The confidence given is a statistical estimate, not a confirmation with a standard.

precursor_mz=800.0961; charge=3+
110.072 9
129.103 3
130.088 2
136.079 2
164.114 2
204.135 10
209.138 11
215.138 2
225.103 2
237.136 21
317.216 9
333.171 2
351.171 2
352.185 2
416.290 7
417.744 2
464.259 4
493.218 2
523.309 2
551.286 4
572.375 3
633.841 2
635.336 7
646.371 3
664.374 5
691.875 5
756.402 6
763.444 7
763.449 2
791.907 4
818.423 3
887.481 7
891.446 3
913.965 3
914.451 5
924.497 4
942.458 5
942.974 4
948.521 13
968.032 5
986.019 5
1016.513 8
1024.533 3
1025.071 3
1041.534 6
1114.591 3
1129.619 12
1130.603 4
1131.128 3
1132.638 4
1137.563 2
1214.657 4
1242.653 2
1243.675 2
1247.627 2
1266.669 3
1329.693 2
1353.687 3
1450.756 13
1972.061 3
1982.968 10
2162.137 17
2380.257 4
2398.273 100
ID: HVNLSIVANPSHLEAEDGVVLGK
Confidence: tentative, 50%
Other contenders: HVNLSLVANPSHLEAEDGVVLGK (tentative, 50%)
Leucine and isoleucine cannot be told apart here.
Precursor neutral mass: 2397.266 Da
Fragment assignments, taking the likeliest candidate: 2398.273 [prec], 237.136 [b2], 2162.137 [y21], 1450.756 [y14], 948.521 [b9], 1129.619 [y11], 209.138 [a2], 204.135 [y2], 1982.968 [b19], 317.216 [y3], 110.072 [imm. H], 1016.513 [y10], 635.336 [b12(2+)], 763.444 [b7], 416.290 [y4], 887.481 [y9], 1041.534 [b20(2+)], 756.402 [b14(2+)], 664.374 [b6], 968.032 [y19(2+)], 691.875 [b13(2+)], 942.458 [b18(2+)], 464.259 [b4], 551.286 [b5], 791.907 [b15(2+)], 924.497 [y18(2+)], 913.965 [b17(2+)], 572.375 [y6], 129.103 [y1-18], 818.423 [y16(2+)], 1114.591 [b11-18], 1131.128 [y22(2+)], 1266.669 [y12], 1353.687 [y13], 646.371 [b6-18], 130.088 [y1-17], 333.171 [b3-18], 633.841 [y12(2+)], 351.171 [b3], 417.744 [b8(2+)]

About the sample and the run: Sample conditions: organism: Schwanniomyces etchellsii; strain: CECT 11406; material: yeast cells. The enzyme used for digestion was trypsin. Analysis was carried out on TripleTOF 6600+.